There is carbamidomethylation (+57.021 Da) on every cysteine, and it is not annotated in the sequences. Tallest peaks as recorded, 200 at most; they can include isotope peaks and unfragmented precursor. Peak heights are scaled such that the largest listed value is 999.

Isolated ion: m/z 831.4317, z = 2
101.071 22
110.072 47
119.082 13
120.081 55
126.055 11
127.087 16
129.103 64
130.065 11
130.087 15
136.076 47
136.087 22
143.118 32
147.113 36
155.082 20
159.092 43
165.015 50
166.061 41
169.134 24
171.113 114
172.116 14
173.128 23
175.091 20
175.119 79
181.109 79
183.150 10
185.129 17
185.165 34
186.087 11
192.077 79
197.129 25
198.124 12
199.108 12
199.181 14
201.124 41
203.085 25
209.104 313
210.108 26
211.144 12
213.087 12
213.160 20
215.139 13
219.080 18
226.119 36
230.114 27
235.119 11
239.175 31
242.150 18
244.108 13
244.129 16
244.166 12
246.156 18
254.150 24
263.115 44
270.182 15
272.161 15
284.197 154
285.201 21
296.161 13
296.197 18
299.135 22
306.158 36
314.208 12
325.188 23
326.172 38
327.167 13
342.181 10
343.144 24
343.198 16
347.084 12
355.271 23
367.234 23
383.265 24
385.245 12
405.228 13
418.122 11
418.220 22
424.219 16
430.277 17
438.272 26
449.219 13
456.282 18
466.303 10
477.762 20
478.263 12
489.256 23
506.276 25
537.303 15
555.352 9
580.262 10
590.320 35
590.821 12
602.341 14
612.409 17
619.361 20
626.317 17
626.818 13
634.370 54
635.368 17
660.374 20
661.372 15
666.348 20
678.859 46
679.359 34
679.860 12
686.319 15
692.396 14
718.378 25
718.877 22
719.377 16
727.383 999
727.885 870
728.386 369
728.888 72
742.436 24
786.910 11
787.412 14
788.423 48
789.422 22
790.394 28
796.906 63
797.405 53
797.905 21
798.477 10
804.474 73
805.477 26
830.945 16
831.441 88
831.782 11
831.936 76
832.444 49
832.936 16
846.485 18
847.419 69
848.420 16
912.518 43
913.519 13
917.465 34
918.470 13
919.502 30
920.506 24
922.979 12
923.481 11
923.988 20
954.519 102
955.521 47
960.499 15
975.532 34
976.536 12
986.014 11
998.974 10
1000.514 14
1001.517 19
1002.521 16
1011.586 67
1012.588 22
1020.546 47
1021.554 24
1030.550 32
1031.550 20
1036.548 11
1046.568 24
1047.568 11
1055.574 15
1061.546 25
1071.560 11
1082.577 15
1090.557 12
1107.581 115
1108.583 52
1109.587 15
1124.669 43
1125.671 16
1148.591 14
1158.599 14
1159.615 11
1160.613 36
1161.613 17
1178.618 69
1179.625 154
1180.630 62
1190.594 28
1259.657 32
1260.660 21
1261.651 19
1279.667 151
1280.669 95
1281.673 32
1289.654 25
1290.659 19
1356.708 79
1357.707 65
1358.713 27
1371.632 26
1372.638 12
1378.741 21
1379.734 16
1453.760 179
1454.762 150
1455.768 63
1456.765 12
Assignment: AHPPTQLEWLAGWR (confidence 99%)
Modified residues: none | Calculated mass: 1660.8474 Da | Mass error: +0.9 ppm | Share of listed intensity explained: 50% | Backbone bonds with an ion: 11 of 13 | Protein match: Unconventional myosin-XVB (MYO15B, Q96JP2) | Location: 1690-1703 | Protein's organism: Homo sapiens
Fragment assignments: immonium Q 101.071; immonium H 110.072; immonium W 159.092; int. PT-CO 171.113; int. PT-CO isotope 172.116; y1 175.119; a2 181.109; int. LA 185.129; int. PT 199.108; b2 209.104; b2 isotope 210.108; int. TQ 230.114; int. HP 235.119; int. QL 242.150; int. GW 244.108; int. PPT 296.161; b3 306.158; int. TQL-H2O 325.188; int. PTQ 327.167; int. TQL 343.198; y3 418.220; int. PPTQ 424.219; y4 489.256; int. PPTQL 537.303; y5 602.341; int. PPTQLE 666.348; y11++ 678.859; y11++ isotope 679.359; y11++ 2nd isotope 679.860; y12-H2O++ 718.378; y12-H2O++ isotope 718.877; y12-H2O++ 2nd isotope 719.377; y12++ 727.383; y12++ isotope 727.885; y12++ 2nd isotope 728.386; y12++ 3rd isotope 728.888; y13-H2O++ 786.910; y13-H2O++ isotope 787.412; y6 788.423; y6 isotope 789.422; y7 917.465; y7 isotope 918.470; y8 1030.550; y8 isotope 1031.550; y9 1158.599; y10 1259.657; y10 isotope 1260.660; y11 1356.708; y11 isotope 1357.707; y11 2nd isotope 1358.713; y12 1453.760; y12 isotope 1454.762; y12 2nd isotope 1455.768; y12 3rd isotope 1456.765

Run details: In terms of species, the sample is from Homo sapiens. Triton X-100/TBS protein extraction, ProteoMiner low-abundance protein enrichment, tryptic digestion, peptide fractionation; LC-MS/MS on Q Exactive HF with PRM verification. Experimental condition: material: kidney tissue; method: LC-MS/MS, Q Exactive HF. The peptides result from digestion with trypsin. Fragmentation was carried out by HCD.